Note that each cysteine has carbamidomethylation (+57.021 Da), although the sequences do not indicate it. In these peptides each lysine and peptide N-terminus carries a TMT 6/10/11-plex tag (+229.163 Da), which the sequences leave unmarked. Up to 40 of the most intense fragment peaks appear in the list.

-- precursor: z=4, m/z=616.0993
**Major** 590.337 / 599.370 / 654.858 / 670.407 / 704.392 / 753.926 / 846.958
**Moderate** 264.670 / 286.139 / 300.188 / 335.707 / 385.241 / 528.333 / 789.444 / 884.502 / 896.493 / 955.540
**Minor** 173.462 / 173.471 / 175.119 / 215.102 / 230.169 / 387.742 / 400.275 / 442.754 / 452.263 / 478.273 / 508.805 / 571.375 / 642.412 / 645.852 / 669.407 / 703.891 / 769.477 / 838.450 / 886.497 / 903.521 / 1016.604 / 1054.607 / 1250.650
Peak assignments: 175.119 [y1] | 215.102 [internal-VD] | 230.169 [intact tag] | 286.139 [internal-AVD] | 387.742 [y4 2+] | 400.275 [b2] | 452.263 [y5 2+] | 508.805 [y6 2+] | 528.333 [b3] | 571.375 [a4] | 590.337 [y7 2+] | 599.370 [b4] | 642.412 [a5] | 645.852 [y8-H2O 2+] | 654.858 [y8 2+] | 670.407 [b5] | 704.392 [y9 2+] | 753.926 [y10 2+] | 769.477 [b6] | 789.444 [y11 2+] | 838.450 [y12-NH3 2+] | 846.958 [y12 2+] | 884.502 [b7] | 886.497 [y5-NH3] | 896.493 [y13 2+] | 903.521 [y5] | 955.540 [b8] | 1016.604 [y6] | 1054.607 [b9]
Interpretation: GIQAAVDAVVEYLQ(deam)QNKR 55% / GIQAAVDAVVEYLQQN(deam)KR 20% / GIQAAVDAVVEYLQQ(deam)NKR 20%
The doubt is over which residue is modified.
Organism: Chaetomium thermophilum

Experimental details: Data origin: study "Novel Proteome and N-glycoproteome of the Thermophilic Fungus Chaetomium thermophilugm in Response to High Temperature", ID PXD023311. Organism(s): Thermochaetoides thermophila. Sample details: strain: CGMCC 3.17990; material: mycelium; medium: CCM medium; time: 3 days growth; temperature: 30, 50 and 55 °C mixed in one TMT set; fraction: 4. Proteolytic enzyme: trypsin. Instrument: Q Exactive Plus (fragmentation by HCD).